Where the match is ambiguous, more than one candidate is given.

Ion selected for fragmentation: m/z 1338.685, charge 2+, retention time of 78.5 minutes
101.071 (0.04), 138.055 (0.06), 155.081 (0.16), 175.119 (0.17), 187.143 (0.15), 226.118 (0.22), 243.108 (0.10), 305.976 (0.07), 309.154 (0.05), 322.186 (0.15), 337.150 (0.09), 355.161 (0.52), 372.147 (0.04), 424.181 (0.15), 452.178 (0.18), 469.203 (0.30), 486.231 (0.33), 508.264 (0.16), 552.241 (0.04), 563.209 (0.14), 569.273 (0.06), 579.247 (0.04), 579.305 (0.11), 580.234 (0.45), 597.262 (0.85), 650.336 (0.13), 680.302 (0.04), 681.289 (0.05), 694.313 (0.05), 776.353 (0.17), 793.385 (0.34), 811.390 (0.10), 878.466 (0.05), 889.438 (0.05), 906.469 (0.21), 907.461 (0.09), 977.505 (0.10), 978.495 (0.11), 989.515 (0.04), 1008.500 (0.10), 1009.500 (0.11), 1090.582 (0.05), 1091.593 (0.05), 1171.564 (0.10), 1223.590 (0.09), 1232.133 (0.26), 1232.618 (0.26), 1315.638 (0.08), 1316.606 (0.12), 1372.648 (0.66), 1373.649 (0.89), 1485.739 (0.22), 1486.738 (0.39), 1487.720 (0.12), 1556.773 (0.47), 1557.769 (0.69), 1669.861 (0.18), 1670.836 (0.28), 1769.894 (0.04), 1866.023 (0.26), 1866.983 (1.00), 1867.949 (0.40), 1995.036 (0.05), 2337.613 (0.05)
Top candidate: TIPGAENQPVIAIGGSYGGMLAAWFR (prob. 0.99)
Modified residues: none; Elemental formula: C122H186N32O34S; Monoisotopic mass: 2675.3530 Da; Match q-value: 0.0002; Organism: Homo sapiens; Residues the ladder does not order: T1-Q8, P9-V10, G15-S16, G18-L21
Peaks accounted for: 1373.649 -> y13 M+1, 597.262 -> int. PGAENQ, 1557.769 -> y15 M+1, 1372.648 -> y13, 355.161 -> int. PGAE, 1556.773 -> y15, 793.385 -> b8-H2O, 469.203 -> int. ENQP, 1485.739 -> y14, 226.118 -> int. PGA, 1669.861 -> y16, 175.119 -> y1, 508.264 -> y3, 322.186 -> y2, 187.143 -> a2, 650.336 -> y5, 1009.500 -> y9 M+1, 579.305 -> y4, 1008.500 -> y9, 1171.564 -> y10, 811.390 -> b8, 1315.638 -> y12, 989.515 -> b10-H2O, 101.071 -> immonium Q

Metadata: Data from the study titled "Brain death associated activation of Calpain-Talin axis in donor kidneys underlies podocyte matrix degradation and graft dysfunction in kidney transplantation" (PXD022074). The specimen is from Homo sapiens. Conditions of this sample: run type: fraction series; material: kidney cortex biopsy, pooled; fraction: gel slice 15. The digesting enzyme was trypsin. Instrument used: Q Exactive HF.